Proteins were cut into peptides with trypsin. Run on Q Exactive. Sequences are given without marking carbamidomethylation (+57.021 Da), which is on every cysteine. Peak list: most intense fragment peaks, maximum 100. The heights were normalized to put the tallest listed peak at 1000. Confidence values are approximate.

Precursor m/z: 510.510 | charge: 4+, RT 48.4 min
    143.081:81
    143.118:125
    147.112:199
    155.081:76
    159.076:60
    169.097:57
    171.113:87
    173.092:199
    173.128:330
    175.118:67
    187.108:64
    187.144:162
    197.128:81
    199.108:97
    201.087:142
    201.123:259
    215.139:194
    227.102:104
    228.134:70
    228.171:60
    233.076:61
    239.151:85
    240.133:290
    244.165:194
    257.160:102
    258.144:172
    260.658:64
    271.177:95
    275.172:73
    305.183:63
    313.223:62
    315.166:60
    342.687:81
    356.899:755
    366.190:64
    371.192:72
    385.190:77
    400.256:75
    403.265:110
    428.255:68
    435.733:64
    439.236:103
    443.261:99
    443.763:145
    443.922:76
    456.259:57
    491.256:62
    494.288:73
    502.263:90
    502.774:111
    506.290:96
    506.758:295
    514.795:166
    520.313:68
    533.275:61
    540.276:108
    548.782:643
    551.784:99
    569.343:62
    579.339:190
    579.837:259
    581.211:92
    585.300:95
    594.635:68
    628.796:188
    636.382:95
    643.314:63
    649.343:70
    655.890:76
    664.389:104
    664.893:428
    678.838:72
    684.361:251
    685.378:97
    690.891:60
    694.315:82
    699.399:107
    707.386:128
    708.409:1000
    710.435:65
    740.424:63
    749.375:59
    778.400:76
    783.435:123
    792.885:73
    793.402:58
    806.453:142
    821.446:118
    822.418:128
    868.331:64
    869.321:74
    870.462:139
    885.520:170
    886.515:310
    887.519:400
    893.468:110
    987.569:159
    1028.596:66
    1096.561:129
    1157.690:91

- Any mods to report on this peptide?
  Modifications to report: none.

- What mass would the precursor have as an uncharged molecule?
  2038.011 Da = 4 × (m/z − 1.00728).

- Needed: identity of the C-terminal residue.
  Lysine, i.e. K.

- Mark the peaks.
  y1+ +K 147.112, y2+ +Q 275.172, y3+ +K 403.265, y6+ +GHL 710.435, y7+ +C 870.462, y7++ 435.733, y9+ +PE 1096.561, y9++ 548.782, y9+++ 366.190, y10++ +C 628.796, b2+ +VK 228.171, b4+ +NN 456.259, b5+ +I 569.343, b6+ +D 684.361, b6++ 342.687, b7+ +V 783.435, y2-H2O+ 257.160, y2-NH3+ 258.144, y5-NH3+ 636.382, y8-H2O++ 491.256, y9-NH3++ 540.276, b4-NH3+ 439.236, internal-PECGH 581.211

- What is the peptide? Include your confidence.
  VKNNIDVCPECGHLKQK
Confidence: secure

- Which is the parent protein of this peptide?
  Large ribosomal subunit protein bL32m (MRPL32, Q9BYC8, Homo sapiens), residues 103 to 119.

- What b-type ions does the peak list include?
  b2, b4, b5, b6 and b7.